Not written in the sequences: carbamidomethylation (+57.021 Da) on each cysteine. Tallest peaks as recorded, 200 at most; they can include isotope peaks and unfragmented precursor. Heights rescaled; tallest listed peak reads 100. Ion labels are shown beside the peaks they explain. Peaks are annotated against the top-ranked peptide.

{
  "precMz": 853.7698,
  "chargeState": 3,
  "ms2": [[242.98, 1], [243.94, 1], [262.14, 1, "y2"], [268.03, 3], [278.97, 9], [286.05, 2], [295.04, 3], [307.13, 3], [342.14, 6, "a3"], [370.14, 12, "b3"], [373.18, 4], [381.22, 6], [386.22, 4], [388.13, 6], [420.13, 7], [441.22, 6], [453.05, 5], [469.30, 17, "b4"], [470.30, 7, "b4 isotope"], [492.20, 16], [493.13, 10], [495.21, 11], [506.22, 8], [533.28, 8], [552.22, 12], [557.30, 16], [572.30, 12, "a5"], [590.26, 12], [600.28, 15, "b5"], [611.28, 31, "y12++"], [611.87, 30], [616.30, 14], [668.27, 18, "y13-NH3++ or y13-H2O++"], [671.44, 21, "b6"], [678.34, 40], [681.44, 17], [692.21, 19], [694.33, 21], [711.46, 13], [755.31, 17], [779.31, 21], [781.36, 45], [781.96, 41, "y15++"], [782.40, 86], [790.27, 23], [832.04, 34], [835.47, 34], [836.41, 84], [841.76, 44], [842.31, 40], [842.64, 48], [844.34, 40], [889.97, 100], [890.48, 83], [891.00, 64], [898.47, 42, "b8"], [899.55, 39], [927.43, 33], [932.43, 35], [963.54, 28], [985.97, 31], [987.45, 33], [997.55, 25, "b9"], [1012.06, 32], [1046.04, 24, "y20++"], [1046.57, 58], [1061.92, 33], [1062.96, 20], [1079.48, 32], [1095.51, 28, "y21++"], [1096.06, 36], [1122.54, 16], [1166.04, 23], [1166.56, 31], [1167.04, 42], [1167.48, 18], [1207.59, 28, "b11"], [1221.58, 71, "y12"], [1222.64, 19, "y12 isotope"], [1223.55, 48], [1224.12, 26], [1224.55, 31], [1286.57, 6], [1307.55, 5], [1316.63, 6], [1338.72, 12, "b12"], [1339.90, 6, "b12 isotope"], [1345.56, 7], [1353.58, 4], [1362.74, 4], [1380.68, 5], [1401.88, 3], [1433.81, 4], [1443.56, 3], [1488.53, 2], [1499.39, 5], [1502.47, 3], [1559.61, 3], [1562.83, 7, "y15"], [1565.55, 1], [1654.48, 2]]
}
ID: (carb)-VNLVMAQVVPLMPSDQAFASGVDK (toss-up)
Precursor neutral mass: 2558.288 Da

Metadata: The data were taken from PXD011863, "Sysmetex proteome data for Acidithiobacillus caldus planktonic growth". The sample is from Acidithiobacillus caldus. Protein cleavage by trypsin. MS/MS acquired on LTQ Orbitrap Elite. Fragments were measured at unit resolution, so match them within 0.5 m/z.